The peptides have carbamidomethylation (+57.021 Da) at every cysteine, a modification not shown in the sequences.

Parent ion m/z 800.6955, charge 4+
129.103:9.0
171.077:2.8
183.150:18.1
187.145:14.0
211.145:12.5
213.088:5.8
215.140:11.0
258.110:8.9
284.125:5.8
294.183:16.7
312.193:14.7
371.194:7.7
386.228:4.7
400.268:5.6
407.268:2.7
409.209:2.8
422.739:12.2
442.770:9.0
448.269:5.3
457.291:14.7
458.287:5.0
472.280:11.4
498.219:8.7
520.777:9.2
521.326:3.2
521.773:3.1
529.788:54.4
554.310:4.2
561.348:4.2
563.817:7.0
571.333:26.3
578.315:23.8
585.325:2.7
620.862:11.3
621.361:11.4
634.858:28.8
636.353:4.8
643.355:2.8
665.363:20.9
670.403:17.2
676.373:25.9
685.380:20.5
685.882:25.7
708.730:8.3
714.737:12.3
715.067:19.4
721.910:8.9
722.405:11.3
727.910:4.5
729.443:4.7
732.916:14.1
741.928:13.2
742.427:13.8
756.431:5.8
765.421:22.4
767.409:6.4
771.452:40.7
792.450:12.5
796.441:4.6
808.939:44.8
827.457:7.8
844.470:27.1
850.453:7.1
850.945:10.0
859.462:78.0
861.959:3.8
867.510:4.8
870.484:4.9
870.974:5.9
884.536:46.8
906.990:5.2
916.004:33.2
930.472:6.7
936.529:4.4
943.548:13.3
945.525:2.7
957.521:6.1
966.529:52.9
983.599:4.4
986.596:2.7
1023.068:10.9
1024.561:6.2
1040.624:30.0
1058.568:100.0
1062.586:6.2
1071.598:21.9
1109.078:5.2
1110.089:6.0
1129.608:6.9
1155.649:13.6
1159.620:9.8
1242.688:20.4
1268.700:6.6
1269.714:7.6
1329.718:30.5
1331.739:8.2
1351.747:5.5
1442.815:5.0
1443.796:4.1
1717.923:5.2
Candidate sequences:
#1 KYRIPADVDPLTITSSLSSDGVLTVNGPRK	99%
PTMs: none; Chemical formula: C140H235N39O46; Error: +8.8 ppm; Bonds covered: 25 of 29; Residues whose order the peaks leave open: Y2-R3, P5-A6, P28-K30
Assignments: y3 at 400.268; y4 at 457.291; y5 at 571.333; y6 at 670.403; y7 at 771.452; y7++ at 386.228; y8 at 884.536; y8++ at 442.770; y9 at 983.599; y10 at 1040.624; y11 at 1155.649; y12 at 1242.688; y13 at 1329.718; y13++ at 665.363; y14 at 1442.815; y14++ at 721.910; y15++ at 765.421; y16++ at 808.939; y17 at 1717.923; y17++ at 859.462; y18++ at 916.004; y19++ at 966.529; y21++ at 1071.598; y21+++ at 714.737; y29+++ at 1024.561; b3 at 448.269; b4 at 561.348; b6 at 729.443; b7 at 844.470; b7++ at 422.739; b8 at 943.548; b8++ at 472.280; b9 at 1058.568; b9++ at 529.788; b10++ at 578.315; b11 at 1268.700; b11++ at 634.858; b12++ at 685.380; b13++ at 741.928; b14++ at 792.450; b21++ at 1109.078; y1-H2O at 129.103; y5-NH3 at 554.310; y8-NH3 at 867.510; y17-H2O++ at 850.453; y17-NH3++ at 850.945; y18-H2O++ at 906.990; y19-H2O++ at 957.521; y21-H2O++ at 1062.586; b9-H2O++ at 520.777; b12-H2O at 1351.747; b12-H2O++ at 676.373; b13-H2O++ at 732.916; b16-H2O++ at 870.484; b16-NH3++ at 870.974; precursor-NH3++++ at 796.441; internal-IP-CO at 183.150; internal-LT-CO at 187.145; internal-IP at 211.145; internal-DP at 213.088; internal-LT at 215.140; internal-PAD at 284.125; internal-PLT-H2O at 294.183; internal-PLT at 312.193; internal-PADVD at 498.219; b12++ 13C at 685.882; y21+++ 13C at 715.067; b13++ 13C at 742.427; b11 13C at 1269.714

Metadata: The material is from Homo sapiens. Peptides were generated by digestion with trypsin. Fragment ions were generated by HCD.